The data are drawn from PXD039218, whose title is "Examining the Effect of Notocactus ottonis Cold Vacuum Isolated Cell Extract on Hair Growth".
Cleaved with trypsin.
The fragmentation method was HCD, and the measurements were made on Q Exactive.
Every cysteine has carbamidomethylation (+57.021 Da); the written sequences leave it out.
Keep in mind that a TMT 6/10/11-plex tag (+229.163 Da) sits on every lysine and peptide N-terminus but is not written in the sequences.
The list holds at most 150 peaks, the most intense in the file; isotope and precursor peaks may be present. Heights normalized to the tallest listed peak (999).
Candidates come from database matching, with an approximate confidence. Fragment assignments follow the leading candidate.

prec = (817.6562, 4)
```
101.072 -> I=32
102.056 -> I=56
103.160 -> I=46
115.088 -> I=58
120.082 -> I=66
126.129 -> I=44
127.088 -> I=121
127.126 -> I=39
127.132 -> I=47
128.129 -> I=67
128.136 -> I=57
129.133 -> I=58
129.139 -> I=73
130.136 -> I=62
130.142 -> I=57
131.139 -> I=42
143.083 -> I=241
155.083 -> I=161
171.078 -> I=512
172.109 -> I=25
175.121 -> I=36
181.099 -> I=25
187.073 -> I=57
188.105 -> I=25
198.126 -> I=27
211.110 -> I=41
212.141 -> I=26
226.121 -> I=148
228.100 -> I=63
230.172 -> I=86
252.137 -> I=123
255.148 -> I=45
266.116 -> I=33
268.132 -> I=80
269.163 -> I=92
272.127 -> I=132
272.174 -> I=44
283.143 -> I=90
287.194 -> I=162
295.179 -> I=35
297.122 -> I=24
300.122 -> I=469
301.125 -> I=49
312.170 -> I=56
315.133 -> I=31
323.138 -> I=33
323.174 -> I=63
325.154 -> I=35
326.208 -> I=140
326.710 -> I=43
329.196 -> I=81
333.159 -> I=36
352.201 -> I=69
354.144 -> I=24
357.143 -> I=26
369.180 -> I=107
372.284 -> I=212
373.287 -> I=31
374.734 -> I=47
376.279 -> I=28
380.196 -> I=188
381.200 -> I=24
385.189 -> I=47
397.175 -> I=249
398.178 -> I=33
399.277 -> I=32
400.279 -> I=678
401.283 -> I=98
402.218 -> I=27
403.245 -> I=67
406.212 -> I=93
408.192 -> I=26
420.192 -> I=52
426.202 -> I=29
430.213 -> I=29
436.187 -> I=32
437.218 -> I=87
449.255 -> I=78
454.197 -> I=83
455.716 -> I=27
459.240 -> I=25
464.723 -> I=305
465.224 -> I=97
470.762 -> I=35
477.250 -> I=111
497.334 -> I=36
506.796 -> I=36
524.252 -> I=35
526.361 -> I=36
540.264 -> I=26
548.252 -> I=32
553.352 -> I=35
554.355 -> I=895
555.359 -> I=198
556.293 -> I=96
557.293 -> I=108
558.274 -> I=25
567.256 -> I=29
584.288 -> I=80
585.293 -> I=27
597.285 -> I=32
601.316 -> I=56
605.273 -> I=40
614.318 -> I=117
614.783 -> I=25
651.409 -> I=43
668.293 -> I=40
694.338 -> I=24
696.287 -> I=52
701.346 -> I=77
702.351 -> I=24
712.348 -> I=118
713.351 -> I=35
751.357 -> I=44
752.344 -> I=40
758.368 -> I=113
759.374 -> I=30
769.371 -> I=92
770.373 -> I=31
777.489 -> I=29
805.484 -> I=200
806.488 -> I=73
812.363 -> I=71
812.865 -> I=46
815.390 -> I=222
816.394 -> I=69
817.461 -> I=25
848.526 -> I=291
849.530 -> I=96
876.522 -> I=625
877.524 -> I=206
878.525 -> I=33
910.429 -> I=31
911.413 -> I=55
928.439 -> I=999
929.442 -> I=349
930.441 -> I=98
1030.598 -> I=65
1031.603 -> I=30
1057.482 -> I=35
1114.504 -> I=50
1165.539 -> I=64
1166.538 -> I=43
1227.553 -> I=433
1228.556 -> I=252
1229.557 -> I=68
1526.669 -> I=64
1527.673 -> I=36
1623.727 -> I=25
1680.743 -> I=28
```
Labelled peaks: 101.07 = imm Q; 102.06 = imm E; 120.08 = imm F; 126.13 = reporter ion; 127.09 = internal PG-CO; 127.13 = reporter ion; 127.13 = reporter ion; 128.13 = reporter ion; 128.14 = reporter ion; 129.13 = reporter ion; 129.14 = reporter ion; 130.14 = reporter ion; 130.14 = reporter ion; 131.14 = reporter ion; 143.08 = internal P(ox)G-CO; 155.08 = internal PG; 171.08 = internal P(ox)G; 175.12 = y1; 187.07 = internal GE; 198.13 = internal PQ-CO; 211.11 = internal PP(ox); 226.12 = internal PQ; 228.10 = internal P(ox)GG; 230.17 = cleaved tag; 252.14 = internal PGP; 255.15 = y2-NH3; 268.13 = internal GPP(ox); 272.17 = y2; 283.14 = internal GPQ; 287.19 = b1; 300.12 = internal P(ox)GE; 301.13 = internal P(ox)GE+i; 312.17 = y3-NH3; 315.13 = internal P(ox)GGS; 323.17 = internal PPGA; 325.15 = internal GPP(ox)G; 329.20 = y3; 333.16 = internal QGF; 357.14 = internal GEP(ox)G; 372.28 = a2; 373.29 = a2+i; 380.20 = internal PGPQ; 381.20 = internal PGPQ+i; 397.18 = internal PP(ox)GE; 398.18 = internal PP(ox)GE+i; 400.28 = b2; 401.28 = b2+i; 406.21 = internal PGPPG; 430.21 = internal PQGF; 437.22 = internal PGPQG; 455.72 = y10-H2O²⁺; 464.72 = y10²⁺; 465.22 = y10²⁺+i; 477.25 = internal PGPPGA; 497.33 = b3; 526.36 = a4; 540.26 = y5-NH3; 554.36 = b4; 555.36 = b4+i; 557.29 = y5; 558.27 = internal PQGFQ; 584.29 = internal PGPQGF; 585.29 = internal PGPQGF+i; 597.29 = y6-NH3; 605.27 = y13-H2O²⁺; 614.32 = y6; 651.41 = b5; 701.35 = y7; 702.35 = y7+i; 758.37 = y8; 759.37 = y8+i; 777.49 = a7; 805.48 = b7; 806.49 = b7+i; 812.36 = y17²⁺; 812.87 = y17²⁺+i; 815.39 = y9; 816.39 = y9+i; 848.53 = a8; 849.53 = a8+i; 876.52 = b8; 877.52 = b8+i; 878.53 = b8+2i; 910.43 = y10-H2O; 911.41 = y10-NH3; 928.44 = y10; 929.44 = y10+i; 930.44 = y10+2i; 1030.60 = b10; 1031.60 = b10+i; 1057.48 = y11; 1114.50 = y12; 1227.55 = y13; 1228.56 = y13+i; 1229.56 = y13+2i; 1526.67 = y16; 1527.67 = y16+i; 1623.73 = y17; 1680.74 = y18
Proposed peptide: GLPGPPGAPGPQGFQGPP(ox)GEP(ox)GEP(ox)GGSGPMGPR (likely)
Neutral mass: 3266.596 Da